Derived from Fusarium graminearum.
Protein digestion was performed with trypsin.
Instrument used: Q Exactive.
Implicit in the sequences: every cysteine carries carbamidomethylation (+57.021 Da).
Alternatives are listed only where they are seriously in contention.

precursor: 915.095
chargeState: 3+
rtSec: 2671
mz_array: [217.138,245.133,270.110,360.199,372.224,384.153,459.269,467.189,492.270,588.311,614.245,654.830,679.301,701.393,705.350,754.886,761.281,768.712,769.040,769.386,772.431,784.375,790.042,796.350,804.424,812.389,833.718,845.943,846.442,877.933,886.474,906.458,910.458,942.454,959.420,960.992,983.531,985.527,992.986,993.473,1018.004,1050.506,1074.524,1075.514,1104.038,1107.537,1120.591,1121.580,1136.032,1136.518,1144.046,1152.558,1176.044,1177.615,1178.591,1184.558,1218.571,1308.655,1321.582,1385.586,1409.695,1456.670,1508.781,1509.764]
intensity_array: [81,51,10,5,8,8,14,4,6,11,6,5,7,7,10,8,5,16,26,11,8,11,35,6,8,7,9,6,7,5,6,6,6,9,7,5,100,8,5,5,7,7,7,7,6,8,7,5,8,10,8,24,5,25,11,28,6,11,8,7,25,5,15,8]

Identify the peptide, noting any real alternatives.
1. MIMPGDNTEM(ox)VVTMGHPNAIEVGQR, 99%

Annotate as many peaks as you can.
360.199: y3
459.269: y4
588.311: y5
701.393: y6
772.431: y7
886.474: y8
983.531: y9
492.270: y9(2+)
1120.591: y10
1177.615: y11
1308.655: y12
654.830: y12(2+)
1409.695: y13
705.350: y13(2+)
1508.781: y14
754.886: y14(2+)
804.424: y15(2+)
877.933: y16(2+)
942.454: y17(2+)
992.986: y18(2+)
1107.537: y20(2+)
1136.032: y21(2+)
1184.558: y22(2+)
790.042: y22(3+)
833.718: y23(3+)
245.133: b2
845.943: y16-CH4SO(2+)
910.458: y17-CH4SO(2+)
960.992: y18-CH4SO(2+)
1104.038: y21-CH4SO(2+)
1152.558: y22-CH4SO(2+)
1176.044: y22-NH3(2+)
217.138: a2
270.110: internal-PGD
384.153: internal-PGDN
614.245: internal-PGDNTE
846.442: y16-CH4SO(2+) 13C